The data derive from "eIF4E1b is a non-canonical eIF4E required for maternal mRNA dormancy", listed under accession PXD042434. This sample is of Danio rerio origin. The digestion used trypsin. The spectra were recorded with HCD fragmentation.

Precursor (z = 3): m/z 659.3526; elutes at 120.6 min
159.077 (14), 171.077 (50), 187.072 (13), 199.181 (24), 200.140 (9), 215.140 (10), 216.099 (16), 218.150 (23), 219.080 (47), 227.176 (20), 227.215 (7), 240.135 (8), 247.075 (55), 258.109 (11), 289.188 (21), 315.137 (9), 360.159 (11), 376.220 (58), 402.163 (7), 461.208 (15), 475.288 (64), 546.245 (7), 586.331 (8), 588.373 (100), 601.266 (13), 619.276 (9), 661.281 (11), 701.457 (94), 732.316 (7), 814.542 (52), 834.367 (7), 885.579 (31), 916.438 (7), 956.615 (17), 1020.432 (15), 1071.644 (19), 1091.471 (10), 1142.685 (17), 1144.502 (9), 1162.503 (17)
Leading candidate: N(deam)MITGTSQADAALLIVSAAK
Conf.: 0.98
Next best: none in contention
Modified residues: deamidation on N1; Chemical formula: C84H146N22O30S; Error: +3.2 ppm; Matched intensity: 88%; Backbone bonds with an ion: 15 of 19; Organism: Danio rerio; Precursor neutral mass: 1975.036 Da; Residues whose order the peaks leave open: N1-M2, G5-T6, S7-Q8, A19-K20
Annotation:
| m/z | ion |
|---|---|
| 218.150 | y(2) |
| 289.188 | y(3) |
| 376.220 | y(4) |
| 475.288 | y(5) |
| 588.373 | y(6) |
| 701.457 | y(7) |
| 814.542 | y(8) |
| 885.579 | y(9) |
| 956.615 | y(10) |
| 1071.644 | y(11) |
| 1142.685 | y(12) |
| 247.075 | b(2) |
| 360.159 | b(3) |
| 461.208 | b(4) |
| 619.276 | b(6) |
| 834.367 | b(8) |
| 1020.432 | b(10) |
| 1091.471 | b(11) |
| 1162.503 | b(12) |
| 200.140 | y(2)-H2O |
| 601.266 | b(6)-H2O |
| 1144.502 | b(12)-H2O |
| 219.080 | a(2) |
| 159.077 | int(TG) |
| 187.072 | int(AD) |
| 199.181 | int(LL-CO) |
| 215.140 | int(IT) |
| 216.099 | int(SQ) |
| 227.176 | int(LL) |
| 258.109 | int(ADA) |
| 402.163 | int(SQAD) |